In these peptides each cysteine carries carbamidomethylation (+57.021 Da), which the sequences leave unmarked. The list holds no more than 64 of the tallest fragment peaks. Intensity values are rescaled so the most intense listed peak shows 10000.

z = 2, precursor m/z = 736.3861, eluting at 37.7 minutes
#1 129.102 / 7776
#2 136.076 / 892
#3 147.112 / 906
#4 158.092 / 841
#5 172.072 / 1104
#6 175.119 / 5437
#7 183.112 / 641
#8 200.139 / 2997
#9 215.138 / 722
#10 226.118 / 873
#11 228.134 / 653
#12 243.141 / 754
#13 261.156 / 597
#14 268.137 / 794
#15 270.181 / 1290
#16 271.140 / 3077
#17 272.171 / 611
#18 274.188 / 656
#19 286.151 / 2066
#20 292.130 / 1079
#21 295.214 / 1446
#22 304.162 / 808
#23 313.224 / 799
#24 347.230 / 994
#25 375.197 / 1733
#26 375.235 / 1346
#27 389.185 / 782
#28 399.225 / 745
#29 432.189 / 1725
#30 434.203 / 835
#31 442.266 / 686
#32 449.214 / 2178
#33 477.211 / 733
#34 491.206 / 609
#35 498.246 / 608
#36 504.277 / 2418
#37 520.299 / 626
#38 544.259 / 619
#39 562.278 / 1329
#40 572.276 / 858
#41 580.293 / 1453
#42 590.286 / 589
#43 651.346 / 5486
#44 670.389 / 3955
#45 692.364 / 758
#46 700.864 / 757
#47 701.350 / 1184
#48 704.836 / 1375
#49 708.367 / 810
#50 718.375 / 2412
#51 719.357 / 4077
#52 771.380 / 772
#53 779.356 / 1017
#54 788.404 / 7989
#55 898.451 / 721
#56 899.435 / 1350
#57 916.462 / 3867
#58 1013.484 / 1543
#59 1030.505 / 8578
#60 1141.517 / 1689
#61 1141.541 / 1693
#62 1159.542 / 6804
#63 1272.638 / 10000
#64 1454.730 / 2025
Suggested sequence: AKLENQHFETVR (very strong, 99%)
Calculated mass: 1470.7579 Da
Matched intensity: 53%
Backbone bonds with an ion: 11 of 11
Protein: Tektin (g.24846, A0A1B6GLH9)
Residues: 285-296
Order taken from the database: none
Labelled peaks:
158.092: y1-NH3
175.119: y1
183.112: b2-NH3
200.139: b2
274.188: y2
295.214: b3-H2O
313.224: b3
375.235: y3
442.266: b4
504.277: y4
651.346: y5
700.864: y11^2
771.380: y6-NH3
788.404: y6
898.451: y7-H2O
899.435: y7-NH3
916.462: y7
1013.484: y8-NH3
1030.505: y8
1141.541: y9-H2O
1159.542: y9
1272.638: y10

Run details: Sample conditions: organism: Cuerna striata; material: spermatostyles (pooled from several males); extract: SDS-PAGE gel slice, in-gel tryptic digest; fraction: gel slice 2. The peptides come from proteins digested with trypsin. Run on Orbitrap Fusion Lumos.